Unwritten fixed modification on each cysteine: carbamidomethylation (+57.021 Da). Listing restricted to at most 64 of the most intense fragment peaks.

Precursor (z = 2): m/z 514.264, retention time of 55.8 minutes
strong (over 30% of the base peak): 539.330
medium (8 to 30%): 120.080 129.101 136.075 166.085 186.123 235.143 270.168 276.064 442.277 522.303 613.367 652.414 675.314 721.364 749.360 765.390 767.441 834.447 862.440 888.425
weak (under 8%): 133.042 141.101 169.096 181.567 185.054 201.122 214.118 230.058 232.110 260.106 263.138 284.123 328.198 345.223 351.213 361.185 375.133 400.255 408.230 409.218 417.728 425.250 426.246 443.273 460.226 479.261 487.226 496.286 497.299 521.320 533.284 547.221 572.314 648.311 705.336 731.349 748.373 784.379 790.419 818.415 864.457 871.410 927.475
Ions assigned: 166.09 -> y1+; 765.39 -> y6+; 864.46 -> y7+; 263.14 -> b2+; 533.28 -> b4+; 648.31 -> b5+; 749.36 -> b6+; 862.44 -> b7+; 731.35 -> b6-H2O+; 235.14 -> a2+; 721.36 -> a6+; 834.45 -> a7+; 487.23 -> int. NRDT; 120.08 -> immonium F; 136.08 -> immonium Y
Best match: YVNRDTLF
Estimated confidence: 99%
Modified residues: none
Formula: C47H70N12O14
Theoretical neutral mass: 1026.5134 Da
Backbone bonds with an ion: 6 of 7
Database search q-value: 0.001
Protein's organism: Homo sapiens
Observed mass: 1026.513 Da

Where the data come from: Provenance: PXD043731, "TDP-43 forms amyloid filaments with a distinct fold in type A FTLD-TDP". The sample was prepared from Homo sapiens. Enzymatic digestion was performed using chymotrypsin. Spectra were recorded on Orbitrap Eclipse using HCD fragmentation.